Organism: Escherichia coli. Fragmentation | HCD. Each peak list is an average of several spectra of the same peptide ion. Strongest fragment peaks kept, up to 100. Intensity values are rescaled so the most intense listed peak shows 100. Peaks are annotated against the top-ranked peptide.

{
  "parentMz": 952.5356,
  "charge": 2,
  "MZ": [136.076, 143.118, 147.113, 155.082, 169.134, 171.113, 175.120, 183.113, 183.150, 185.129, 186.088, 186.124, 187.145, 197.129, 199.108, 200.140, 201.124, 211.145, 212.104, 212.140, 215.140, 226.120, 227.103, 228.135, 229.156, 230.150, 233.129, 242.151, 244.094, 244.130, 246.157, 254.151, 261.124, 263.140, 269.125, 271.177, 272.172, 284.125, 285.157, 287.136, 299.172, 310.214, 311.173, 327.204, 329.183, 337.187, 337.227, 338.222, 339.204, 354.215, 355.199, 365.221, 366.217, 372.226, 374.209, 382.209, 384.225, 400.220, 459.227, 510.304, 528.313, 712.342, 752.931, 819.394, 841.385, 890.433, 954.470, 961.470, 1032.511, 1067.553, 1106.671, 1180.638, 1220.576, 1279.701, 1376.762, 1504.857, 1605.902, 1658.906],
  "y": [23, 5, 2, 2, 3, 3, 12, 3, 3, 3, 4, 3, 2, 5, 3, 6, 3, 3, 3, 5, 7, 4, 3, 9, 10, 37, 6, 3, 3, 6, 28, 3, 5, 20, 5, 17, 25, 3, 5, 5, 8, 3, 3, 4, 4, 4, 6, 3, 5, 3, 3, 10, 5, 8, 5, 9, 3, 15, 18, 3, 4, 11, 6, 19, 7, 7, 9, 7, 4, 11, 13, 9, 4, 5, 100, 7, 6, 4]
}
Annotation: [(175.120, "y1"), (186.088, "b3"), (228.135, "internal GGI"), (246.157, "y2"), (271.177, "a4"), (299.172, "b4"), (310.214, "internal PVL"), (327.204, "internal TKP"), (329.183, "internal GGIT"), (372.226, "a5"), (382.209, "b5-H2O"), (400.220, "b5"), (510.304, "b6-H2O"), (528.313, "b6"), (712.342, "y6"), (752.931, "y13++"), (841.385, "y7"), (954.470, "y8"), (1067.553, "y9"), (1180.638, "y10"), (1279.701, "y11"), (1376.762, "y12"), (1504.857, "y13"), (1605.902, "y14"), (1658.906, "b16")]
Matches: {"AGGITKPVLLLEGFFDAR": "firm"}
Intensity explained: 46% | Cleavages seen: 12 of 17 | Order taken from the database: A1-G3, G13-D16